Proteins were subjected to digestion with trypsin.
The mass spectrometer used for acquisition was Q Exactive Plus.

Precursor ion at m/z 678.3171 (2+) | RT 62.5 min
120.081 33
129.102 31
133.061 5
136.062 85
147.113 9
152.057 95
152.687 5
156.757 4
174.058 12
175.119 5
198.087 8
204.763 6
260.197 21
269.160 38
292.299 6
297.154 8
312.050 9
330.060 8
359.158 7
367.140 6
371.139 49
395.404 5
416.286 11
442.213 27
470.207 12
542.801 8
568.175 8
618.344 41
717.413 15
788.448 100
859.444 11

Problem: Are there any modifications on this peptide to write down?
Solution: Yes. Modification entry: acetylation on the N-terminus and phosphorylation on S3.

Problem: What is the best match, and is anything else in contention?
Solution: [+42.0106]-MAS[+79.9663]GVAVSDGVIK [99%]

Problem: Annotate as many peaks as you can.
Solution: y1-H2O 129.10; y1 147.11; b1 174.06; y2 260.20; int VSDG 359.16; b4-H3PO4 371.14; y4 416.29; b5-H3PO4 470.21; y12-H3PO4++ 542.80; y6 618.34; y7 717.41; y8 788.45

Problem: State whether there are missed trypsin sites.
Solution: Missed sites: 0.

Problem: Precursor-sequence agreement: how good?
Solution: With a calculated m/z of 678.3175, the error comes to -0.5 ppm.